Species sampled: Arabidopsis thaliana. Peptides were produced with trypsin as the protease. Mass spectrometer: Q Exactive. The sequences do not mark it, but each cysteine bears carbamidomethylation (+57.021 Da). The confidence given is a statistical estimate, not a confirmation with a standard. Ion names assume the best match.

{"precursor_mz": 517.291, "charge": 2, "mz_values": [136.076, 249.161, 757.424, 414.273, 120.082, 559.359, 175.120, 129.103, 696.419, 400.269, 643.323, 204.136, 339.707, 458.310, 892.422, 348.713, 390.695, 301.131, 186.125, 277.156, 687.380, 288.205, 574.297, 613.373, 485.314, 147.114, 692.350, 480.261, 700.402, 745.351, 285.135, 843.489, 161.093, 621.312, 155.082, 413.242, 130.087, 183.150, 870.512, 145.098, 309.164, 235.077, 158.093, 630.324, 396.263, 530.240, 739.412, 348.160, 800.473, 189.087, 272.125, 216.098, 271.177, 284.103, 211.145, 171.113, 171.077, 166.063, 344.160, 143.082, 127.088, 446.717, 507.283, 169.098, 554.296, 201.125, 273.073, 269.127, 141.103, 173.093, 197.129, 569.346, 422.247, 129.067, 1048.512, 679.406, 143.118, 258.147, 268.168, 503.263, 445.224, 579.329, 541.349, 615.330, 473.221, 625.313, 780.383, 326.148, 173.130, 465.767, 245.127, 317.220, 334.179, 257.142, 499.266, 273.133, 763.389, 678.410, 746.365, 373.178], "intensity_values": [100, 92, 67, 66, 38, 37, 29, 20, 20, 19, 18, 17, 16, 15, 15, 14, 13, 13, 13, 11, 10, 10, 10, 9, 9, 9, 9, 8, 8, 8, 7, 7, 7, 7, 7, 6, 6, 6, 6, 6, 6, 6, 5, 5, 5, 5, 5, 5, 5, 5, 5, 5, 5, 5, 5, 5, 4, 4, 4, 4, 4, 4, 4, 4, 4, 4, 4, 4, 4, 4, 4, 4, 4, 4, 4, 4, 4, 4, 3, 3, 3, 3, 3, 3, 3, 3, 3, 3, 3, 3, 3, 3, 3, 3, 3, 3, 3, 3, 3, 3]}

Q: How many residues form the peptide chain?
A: The peptide is 11 residues long.

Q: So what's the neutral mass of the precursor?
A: Neutral mass: 1032.567 Da; formula: (m/z − 1.00728) × 2.

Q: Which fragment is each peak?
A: [(147.114, "y1"), (204.136, "y2"), (317.220, "y3"), (414.273, "y4"), (485.314, "y5"), (613.373, "y7"), (700.402, "y8"), (757.424, "y9"), (870.512, "y10"), (277.156, "b2"), (334.179, "b3"), (129.103, "y1-H2O"), (130.087, "y1-NH3"), (186.125, "y2-H2O"), (396.263, "y4-H2O"), (739.412, "y9-H2O"), (249.161, "a2"), (129.067, "int GA"), (141.103, "int AP-CO"), (143.082, "int AA"), (143.118, "int IG-CO"), (169.098, "int AP"), (171.113, "int IG"), (183.150, "int PL-CO"), (211.145, "int PL"), (216.098, "int SGA"), (258.147, "int IGS"), (268.168, "int PLG"), (136.076, "imm. Y")]

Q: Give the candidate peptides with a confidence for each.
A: YIGSGAAPLGK
Confidence: 99%

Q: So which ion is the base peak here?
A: It is imm. Y at m/z 136.076: the immonium ion of tyrosine.

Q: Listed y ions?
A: y1, y2, y3, y4, y5, y7, y8, y9 and y10.